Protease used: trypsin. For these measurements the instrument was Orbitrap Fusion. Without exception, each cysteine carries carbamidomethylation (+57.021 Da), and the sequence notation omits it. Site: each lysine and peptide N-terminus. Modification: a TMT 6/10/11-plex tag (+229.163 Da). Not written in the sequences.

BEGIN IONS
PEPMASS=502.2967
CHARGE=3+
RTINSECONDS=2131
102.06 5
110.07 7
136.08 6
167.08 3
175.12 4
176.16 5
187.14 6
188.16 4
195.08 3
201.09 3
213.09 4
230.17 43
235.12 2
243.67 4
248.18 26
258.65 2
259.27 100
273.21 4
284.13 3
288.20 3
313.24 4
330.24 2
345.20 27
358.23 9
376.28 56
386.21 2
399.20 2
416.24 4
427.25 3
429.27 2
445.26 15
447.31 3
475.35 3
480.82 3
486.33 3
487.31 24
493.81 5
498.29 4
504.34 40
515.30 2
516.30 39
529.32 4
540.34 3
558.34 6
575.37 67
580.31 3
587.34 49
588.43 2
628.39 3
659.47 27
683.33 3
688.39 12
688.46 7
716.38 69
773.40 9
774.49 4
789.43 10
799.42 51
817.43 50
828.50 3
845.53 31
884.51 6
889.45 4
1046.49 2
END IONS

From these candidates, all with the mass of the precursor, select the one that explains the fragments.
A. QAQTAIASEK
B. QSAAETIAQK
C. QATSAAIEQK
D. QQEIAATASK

Best fit: B
b and y ion matches: 3 for A, 10 for B, 5 for C and 2 for D.

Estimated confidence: very high
Peaks accounted for:
ion	m/z
imm(E)	102.06
int AE	201.09
cleaved tag	230.17
a1+	330.24
b1+	358.23
y1+	376.28
b2-H2O+	427.25
b2+	445.26
y2-H2O+	486.33
y2-NH3+	487.31
b3-H2O+	498.29
y2+	504.34
b3+	516.30
y3+	575.37
b4+	587.34
a5+	688.39
y4+	688.46
b5+	716.38
a6+	789.43
b6-H2O+	799.42
b6+	817.43